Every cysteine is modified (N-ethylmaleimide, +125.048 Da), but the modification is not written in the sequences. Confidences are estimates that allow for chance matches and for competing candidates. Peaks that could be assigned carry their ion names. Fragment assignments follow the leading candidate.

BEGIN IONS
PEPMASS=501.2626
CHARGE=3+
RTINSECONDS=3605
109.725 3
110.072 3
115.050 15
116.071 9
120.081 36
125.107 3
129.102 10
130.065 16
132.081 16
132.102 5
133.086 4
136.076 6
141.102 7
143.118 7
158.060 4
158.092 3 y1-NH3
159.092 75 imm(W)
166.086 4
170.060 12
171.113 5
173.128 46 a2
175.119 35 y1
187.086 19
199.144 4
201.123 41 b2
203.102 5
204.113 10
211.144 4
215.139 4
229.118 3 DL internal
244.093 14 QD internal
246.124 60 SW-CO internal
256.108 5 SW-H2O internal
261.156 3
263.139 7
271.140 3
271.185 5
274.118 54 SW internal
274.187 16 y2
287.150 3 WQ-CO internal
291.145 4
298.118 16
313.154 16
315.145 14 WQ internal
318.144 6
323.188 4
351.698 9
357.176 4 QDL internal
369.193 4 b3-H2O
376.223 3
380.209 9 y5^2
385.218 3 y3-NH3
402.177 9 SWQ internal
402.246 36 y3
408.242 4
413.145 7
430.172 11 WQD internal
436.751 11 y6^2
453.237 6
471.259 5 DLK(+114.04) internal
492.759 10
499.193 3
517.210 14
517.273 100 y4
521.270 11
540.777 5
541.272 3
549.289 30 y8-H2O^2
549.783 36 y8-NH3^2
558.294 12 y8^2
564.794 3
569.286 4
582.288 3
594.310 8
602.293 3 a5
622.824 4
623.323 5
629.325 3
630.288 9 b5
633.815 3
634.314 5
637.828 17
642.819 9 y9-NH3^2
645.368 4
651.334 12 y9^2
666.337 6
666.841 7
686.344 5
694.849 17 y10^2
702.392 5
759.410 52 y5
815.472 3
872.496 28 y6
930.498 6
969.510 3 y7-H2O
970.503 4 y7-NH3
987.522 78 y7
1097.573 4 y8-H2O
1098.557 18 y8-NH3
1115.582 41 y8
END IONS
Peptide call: ISWQDLK(+114.04)DQVR
Posterior probability: 99%
PTMs: a diglycine remnant of ubiquitin on K7
Molecular formula: C65H104N20O21
Theoretical neutral mass: 1500.7685 Da
Matched intensity: 68%
Source protein: Probable splicing factor, arginine/serine-rich 1 (rsp-1, Q23121)
Location: 140-150
Taxon: Caenorhabditis elegans
Stretches of unproven order: none

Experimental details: In terms of species, the sample is from Caenorhabditis elegans. The sample: material: whole worms; genotype: wild type; time: day 5 of adulthood; extract: diGly (K-ε-GG) peptide enrichment; treatment: rpn-6 RNAi. Proteolysis was carried out with trypsin. Note that the data were acquired on Q Exactive HF with HCD fragmentation.